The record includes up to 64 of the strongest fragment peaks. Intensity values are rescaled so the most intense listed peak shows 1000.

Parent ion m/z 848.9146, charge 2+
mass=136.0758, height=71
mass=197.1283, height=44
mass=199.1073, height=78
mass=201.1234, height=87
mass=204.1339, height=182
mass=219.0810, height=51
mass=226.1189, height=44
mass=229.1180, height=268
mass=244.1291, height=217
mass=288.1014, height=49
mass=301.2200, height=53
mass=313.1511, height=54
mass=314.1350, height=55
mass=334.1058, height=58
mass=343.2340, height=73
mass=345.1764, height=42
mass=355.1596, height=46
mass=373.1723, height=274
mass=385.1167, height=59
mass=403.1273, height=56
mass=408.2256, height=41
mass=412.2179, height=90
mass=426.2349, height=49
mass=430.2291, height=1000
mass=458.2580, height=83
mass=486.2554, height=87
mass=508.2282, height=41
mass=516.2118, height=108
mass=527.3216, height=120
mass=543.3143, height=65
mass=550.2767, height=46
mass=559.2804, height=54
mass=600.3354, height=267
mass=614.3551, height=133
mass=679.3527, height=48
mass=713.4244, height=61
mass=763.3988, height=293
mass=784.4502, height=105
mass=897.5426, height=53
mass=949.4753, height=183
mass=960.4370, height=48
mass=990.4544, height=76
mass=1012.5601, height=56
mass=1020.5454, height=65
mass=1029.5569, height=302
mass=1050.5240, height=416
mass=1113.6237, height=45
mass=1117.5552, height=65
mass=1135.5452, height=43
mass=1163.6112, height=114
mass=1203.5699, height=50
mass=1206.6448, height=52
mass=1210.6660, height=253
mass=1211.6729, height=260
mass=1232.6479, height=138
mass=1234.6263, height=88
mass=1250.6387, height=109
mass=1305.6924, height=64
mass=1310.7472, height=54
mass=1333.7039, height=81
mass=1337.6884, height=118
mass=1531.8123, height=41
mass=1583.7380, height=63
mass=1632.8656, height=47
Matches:
1) IDMSSITWYGLPEGK (confidence 99%)
Mods: none; Calculated monoisotopic mass: 1695.8178 Da; Precursor mass error: -1.9 ppm; Explained intensity: 46%; Measured neutral mass: 1695.815 Da; Order not shown by the fragments: M3-S4, P12-E13, G14-K15
Fragment assignments: 430.2291 y4+ | 1050.5240 y9+ | 763.3988 y7+ | 229.1180 b2+ | 600.3354 y6+ | 949.4753 y8+ | 204.1339 y2+ | 1163.6112 y10+ | 1250.6387 y11+ | 516.2118 b5-H2O+ | 412.2179 y4-H2O+ | 201.1234 a2+ | 136.0758 imm(Y) | 543.3143 y5+ | 1583.7380 y14+ | 334.1058 internal DMS | 219.0810 internal MS

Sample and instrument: The sample was prepared from Segatella baroniae B14. Sample details: strain: B14; material: cells; medium: M2-B. Digestion enzyme: trypsin. Measured on Q Exactive HF (HCD).